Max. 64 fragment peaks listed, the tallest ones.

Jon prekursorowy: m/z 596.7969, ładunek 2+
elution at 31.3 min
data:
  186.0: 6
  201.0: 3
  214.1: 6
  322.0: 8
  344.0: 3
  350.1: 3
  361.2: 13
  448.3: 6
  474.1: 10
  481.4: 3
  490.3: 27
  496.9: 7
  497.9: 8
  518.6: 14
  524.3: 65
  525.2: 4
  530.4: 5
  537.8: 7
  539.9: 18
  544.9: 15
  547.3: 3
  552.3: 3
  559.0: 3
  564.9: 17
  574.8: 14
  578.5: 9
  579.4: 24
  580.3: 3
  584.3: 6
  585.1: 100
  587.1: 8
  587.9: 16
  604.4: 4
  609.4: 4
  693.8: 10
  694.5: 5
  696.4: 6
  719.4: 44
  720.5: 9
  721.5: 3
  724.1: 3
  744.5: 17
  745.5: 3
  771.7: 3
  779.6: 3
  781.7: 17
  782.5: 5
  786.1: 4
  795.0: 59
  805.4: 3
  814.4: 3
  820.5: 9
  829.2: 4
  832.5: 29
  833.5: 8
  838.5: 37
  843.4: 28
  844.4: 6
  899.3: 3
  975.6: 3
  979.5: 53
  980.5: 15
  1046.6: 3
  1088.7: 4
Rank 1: NVM[Oxidation]IN[Deamidated]GVTEAK (firm, 98%)
Mods: oxidation on M3 and deamidation on N5
Theoretical neutral mass: 1191.5805 Da
Error: -1.1 ppm
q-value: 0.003
Protein: Glucose-1-phosphate adenylyltransferase (glgC, A0A1M5XXM6)
Species: Butyrivibrio fibrisolvens
Order not shown by the fragments: T8-E9
Fragment annotation: 448.3 [y4] | 547.3 [y5] | 604.4 [y6] | 719.4 [y7] | 832.5 [y8] | 979.5 [y9] | 490.3 [y9++] | 539.9 [y10++] | 214.1 [b2] | 361.2 [b3] | 474.1 [b4] | 975.6 [b9] | 1046.6 [b10] | 814.4 [y8-H2O] | 344.0 [b3-NH3] | 587.9 [p-H2O++] | 720.5 [y7 isotope] | 833.5 [y8 isotope] | 980.5 [y9 isotope]

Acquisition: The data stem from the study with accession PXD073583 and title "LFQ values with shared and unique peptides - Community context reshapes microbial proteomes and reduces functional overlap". Recorded for this sample: medium: YCFA medium. The proteins were cleaved with trypsin. Method used for fragmentation: CID. The fragment scans are low resolution (about ±0.5 m/z).